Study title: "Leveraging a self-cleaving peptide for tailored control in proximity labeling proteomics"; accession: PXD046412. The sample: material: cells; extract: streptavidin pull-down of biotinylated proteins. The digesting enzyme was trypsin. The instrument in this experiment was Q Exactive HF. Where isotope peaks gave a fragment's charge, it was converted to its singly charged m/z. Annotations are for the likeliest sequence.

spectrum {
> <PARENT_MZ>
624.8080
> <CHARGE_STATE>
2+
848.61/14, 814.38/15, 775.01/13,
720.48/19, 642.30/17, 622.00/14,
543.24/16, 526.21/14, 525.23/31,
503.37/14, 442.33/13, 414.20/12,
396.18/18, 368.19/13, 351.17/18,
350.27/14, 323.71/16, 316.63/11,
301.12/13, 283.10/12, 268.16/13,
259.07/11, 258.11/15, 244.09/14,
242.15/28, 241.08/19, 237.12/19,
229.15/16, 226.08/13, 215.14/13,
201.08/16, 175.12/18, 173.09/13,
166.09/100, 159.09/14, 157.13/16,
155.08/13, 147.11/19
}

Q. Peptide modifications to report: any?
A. No reportable modification.

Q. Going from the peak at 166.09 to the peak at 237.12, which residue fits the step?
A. The distance between the peaks is 71.03, which fits the residue mass of alanine (A), 71.04.

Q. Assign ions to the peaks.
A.
y1 166.09
internal EA-CO 173.09
internal EA 201.08
b2-H2O 226.08
y2 237.12
internal LQ 242.15
b2 244.09
internal QE 258.11
b3-H2O 283.10
b3 301.12
b4-H2O 396.18
b4 414.20
b5-H2O 525.23
b5-NH3 526.21
b5 543.24
b6 642.30

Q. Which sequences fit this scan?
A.
* ENGLEVLQEAF - 0.99

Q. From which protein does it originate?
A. DnaJ homolog subfamily C member 13 (DNAJC13, O75165), residues 1443 to 1453.

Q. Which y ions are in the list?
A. y1 and y2.

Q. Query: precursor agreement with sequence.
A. The calculated m/z is 624.8090, so the error is -1.5 ppm.